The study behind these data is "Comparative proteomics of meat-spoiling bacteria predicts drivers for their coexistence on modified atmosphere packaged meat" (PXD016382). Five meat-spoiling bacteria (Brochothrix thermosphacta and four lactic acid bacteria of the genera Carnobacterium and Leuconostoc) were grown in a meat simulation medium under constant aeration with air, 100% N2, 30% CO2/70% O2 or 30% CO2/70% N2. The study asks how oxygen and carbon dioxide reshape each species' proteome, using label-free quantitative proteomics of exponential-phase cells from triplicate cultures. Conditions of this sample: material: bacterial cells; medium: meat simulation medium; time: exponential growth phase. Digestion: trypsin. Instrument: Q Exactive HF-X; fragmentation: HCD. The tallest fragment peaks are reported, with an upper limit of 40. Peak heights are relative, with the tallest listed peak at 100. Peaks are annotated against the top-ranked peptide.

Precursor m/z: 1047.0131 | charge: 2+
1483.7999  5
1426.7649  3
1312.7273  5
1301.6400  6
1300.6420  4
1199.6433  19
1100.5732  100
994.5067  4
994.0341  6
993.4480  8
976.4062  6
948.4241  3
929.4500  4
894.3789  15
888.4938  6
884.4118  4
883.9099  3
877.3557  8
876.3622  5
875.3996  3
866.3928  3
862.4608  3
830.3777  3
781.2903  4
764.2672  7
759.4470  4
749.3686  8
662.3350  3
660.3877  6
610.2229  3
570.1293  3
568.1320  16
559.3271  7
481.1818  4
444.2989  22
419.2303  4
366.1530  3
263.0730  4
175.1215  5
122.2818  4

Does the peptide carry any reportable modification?
Yes, report oxidation on M3 and deamidation on N15.

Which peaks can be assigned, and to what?
175.1215 -> y1, 444.2989 -> y4, 559.3271 -> y5, 759.4470 -> y7, 888.4938 -> y8, 1100.5732 -> y10, 1199.6433 -> y11, 1312.7273 -> y12, 1426.7649 -> y13, 1483.7999 -> y14, 366.1530 -> b3, 481.1818 -> b4, 610.2229 -> b5, 781.2903 -> b7, 894.3789 -> b8, 993.4480 -> b9, 929.4500 -> y17-NH3++, 764.2672 -> b7-NH3, 830.3777 -> b8-CH4SO, 876.3622 -> b8-H2O, 877.3557 -> b8-NH3, 263.0730 -> internal M(+15.99)D

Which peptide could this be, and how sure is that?
AFM(+15.99)DEGNLVPDEVTN(+0.98)GIVR (confidence 0.99)

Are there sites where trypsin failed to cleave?
No missed sites.

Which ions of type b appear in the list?
b3, b4, b5, b7, b8 and b9.

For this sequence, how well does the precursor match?
Theoretical m/z 1046.9964; mass error +15.9 ppm.

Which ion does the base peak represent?
m/z 1100.5732 is identified as y10, representing the last 10 residues (PDEVTNGIVR), charge 1+.